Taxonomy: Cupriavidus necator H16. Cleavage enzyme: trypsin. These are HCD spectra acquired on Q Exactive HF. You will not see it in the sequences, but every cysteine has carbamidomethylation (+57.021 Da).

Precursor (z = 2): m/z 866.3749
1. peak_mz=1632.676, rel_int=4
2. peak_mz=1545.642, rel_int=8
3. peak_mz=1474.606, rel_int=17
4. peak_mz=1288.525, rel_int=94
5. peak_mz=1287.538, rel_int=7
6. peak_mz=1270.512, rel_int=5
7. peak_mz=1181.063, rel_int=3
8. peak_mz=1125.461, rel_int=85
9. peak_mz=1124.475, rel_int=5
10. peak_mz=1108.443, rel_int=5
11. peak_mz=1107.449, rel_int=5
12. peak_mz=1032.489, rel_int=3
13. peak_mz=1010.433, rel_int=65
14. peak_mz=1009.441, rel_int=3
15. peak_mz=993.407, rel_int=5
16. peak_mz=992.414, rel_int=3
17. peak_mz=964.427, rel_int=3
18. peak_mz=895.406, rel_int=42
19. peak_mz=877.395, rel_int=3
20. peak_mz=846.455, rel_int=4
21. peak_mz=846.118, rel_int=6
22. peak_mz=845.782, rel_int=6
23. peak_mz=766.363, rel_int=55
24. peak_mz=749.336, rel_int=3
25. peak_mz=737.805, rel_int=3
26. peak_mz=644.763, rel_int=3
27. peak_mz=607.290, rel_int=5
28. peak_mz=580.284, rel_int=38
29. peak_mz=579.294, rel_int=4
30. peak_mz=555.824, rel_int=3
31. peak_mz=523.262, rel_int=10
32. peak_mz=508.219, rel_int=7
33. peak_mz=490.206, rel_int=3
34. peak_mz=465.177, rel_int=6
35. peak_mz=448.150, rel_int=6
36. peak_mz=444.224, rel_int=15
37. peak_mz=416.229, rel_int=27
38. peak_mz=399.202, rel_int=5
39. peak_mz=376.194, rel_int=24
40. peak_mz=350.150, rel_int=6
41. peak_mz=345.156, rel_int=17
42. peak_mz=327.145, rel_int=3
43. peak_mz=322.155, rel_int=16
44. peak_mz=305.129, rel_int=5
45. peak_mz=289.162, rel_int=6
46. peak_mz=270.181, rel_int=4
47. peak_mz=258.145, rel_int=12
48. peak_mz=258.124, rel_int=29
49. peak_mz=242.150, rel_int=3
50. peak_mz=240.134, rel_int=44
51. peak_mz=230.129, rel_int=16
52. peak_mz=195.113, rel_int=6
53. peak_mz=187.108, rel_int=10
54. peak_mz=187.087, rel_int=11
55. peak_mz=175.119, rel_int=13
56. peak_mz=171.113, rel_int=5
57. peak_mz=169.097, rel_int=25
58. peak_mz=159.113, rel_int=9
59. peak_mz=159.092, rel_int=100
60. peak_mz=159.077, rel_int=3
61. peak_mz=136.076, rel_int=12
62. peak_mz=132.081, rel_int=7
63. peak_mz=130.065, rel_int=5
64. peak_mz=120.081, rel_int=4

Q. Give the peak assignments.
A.
* 159.09 = imm(W)
* 1288.53 = y10
* 1125.46 = y9
* 1010.43 = y8
* 766.36 = y6
* 240.13 = b3-H2O
* 895.41 = y7
* 580.28 = y5
* 258.12 = internal AW
* 416.23 = a4
* 169.10 = b2-H2O
* 376.19 = y3
* 1474.61 = y11
* 345.16 = internal SAW
* 230.13 = internal AW-CO
* 322.16 = internal WY-CO
* 444.22 = b4
* 175.12 = y1
* 136.08 = imm(Y)
* 258.15 = b3
* 187.11 = b2
* 523.26 = y4
* 159.11 = a2
* 1545.64 = y12
* 508.22 = internal SAWY
* 465.18 = internal WYD
* 350.15 = internal WY
* 289.16 = y2
* 1270.51 = y10-H2O
* 607.29 = b5
* 1108.44 = y9-NH3
* 1107.45 = y9-H2O
* 993.41 = y8-NH3
* 120.08 = imm(F)
* 579.29 = a5
* 1632.68 = y13
* 992.41 = y8-H2O
* 327.15 = internal SAW-H2O
* 737.81 = y11 2+
* 159.08 = internal SA
* 644.76 = y10 2+
* 749.34 = y6-NH3
* 877.40 = y7-H2O

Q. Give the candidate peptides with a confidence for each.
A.
1. VSAWYDN[Deamidated]EWGFSNR, probability 0.99

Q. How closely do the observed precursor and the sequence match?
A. theoretical_mz=866.3735; error=+1.6 ppm.

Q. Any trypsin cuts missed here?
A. None.

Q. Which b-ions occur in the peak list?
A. b2, b3, b4 and b5.

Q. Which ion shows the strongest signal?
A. The signal at m/z 159.092 is annotated imm(W): the immonium ion of tryptophan.